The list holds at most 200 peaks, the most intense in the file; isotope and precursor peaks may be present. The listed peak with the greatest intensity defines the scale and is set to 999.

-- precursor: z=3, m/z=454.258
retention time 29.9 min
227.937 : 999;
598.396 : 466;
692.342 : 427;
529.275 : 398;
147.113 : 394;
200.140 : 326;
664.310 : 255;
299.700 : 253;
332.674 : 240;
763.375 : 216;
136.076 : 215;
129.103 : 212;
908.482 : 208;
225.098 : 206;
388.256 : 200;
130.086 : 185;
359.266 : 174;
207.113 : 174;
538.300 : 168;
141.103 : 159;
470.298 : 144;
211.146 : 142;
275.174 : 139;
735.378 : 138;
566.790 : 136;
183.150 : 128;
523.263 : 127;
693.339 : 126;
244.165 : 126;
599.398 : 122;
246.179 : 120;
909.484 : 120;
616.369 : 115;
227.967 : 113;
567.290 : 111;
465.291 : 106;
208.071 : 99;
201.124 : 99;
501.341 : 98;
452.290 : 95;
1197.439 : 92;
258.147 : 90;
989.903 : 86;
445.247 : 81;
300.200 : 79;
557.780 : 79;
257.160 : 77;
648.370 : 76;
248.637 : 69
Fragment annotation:
| m/z | ion |
|---|---|
| 129.103 | y1-H2O |
| 130.086 | y1-NH3 |
| 136.076 | Y immonium |
| 147.113 | y1 |
| 201.124 | b2 |
| 257.160 | y2-H2O |
| 258.147 | y2-NH3 |
| 275.174 | y2 |
| 299.700 | y5++ |
| 300.200 | y5++ M+1 |
| 388.256 | y3 |
| 445.247 | internal-YAPI |
| 452.290 | internal-PILQ |
| 501.341 | y4 |
| 529.275 | b5 |
| 598.396 | y5 |
| 599.398 | y5 M+1 |
| 692.342 | b6 |
| 735.378 | a7 |
| 763.375 | b7 |
Top hit: VTRGDYAPILQK (0.85); VTRGDYAPIIQK (0.10)
The sequence fits with Ile and with Leu.
Modifications: none; Calculated mass: 1359.7510 Da; Backbone bonds with an ion: 8 of 11; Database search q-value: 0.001; Measured neutral mass: 1359.752 Da

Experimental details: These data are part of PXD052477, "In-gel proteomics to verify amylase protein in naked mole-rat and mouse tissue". The study covers Mus musculus and Heterocephalus glaber. Sample details: extract: in-gel tryptic digest. Enzyme used for proteolysis: trypsin. The fragmentation method was HCD, and the measurements were made on Orbitrap Exploris 480.